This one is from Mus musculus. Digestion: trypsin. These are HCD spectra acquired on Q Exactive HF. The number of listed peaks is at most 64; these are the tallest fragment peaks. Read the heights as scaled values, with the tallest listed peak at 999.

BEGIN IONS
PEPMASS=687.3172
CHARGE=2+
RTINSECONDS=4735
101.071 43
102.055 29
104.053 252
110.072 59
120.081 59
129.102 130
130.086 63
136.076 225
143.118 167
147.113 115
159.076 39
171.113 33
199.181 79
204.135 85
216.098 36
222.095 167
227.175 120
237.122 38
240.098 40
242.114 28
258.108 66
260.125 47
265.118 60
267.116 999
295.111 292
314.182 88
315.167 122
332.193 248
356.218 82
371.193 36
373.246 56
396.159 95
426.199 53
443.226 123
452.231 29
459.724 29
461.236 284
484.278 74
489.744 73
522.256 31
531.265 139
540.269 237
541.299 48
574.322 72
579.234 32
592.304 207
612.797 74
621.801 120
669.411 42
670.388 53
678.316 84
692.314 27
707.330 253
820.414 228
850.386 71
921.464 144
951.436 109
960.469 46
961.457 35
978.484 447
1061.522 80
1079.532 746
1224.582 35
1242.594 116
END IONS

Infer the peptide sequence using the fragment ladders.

With m/z 687.3172 and charge 2+, the precursor has a neutral mass of 1372.620 Da.

The y ladder begins at 19.018 (water plus a proton) and is read from the C-terminus:
y1 147.113: +128.095 = K
y ion 592.304: +445.191 = residues not identified by this step
y ion 707.330: +115.026 = D
y ion 820.414: +113.084 = L/I
y ion 921.464: +101.050 = T
y ion 978.484: +57.020 = G
y ion 1079.532: +101.048 = T
y ion 1242.594: +163.062 = Y
Gap from the last y ion to MH+: 131.03 = M

b series, read from the N-terminus, beginning at a proton (1.007):
b2 295.111: +294.104 = a gap consistent with F + M(+15.99), or M + Y
b3 396.159: +101.048 = T

Result: MYTGTLD[445.191]K, incomplete where a mass is shown. L stands for leucine or isoleucine, which have the same mass.

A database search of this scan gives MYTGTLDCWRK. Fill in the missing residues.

The gap of 445.191 is CWR, calculated 445.190.
The peptide's calculated mass is 1372.627 Da.

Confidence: 90%
Interpreted peaks: a2 (267.12), y9 (1079.53), y8 (978.48), b2 (295.11), y7^2 (461.24), y5 (707.33), M immonium (104.05), y9^2 (540.27), y6 (820.41), Y immonium (136.08), y4 (592.30), y7 (921.46), y9-H2O^2 (531.27), y1-H2O (129.10), y10^2 (621.80), y10 (1242.59), y1 (147.11), b3 (396.16), precursor-H2O^2 (678.32), y9-H2O (1061.52), y10-H2O^2 (612.80), y8^2 (489.74), y1-NH3 (130.09), internal-YT (265.12), internal-TGT (260.13), y8-H2O (960.47), internal-TG (159.08), internal-YT-CO (237.12), y8-NH3 (961.46), y10-H2O (1224.58), y7-H2O^2 (452.23), internal-TGT-H2O (242.11)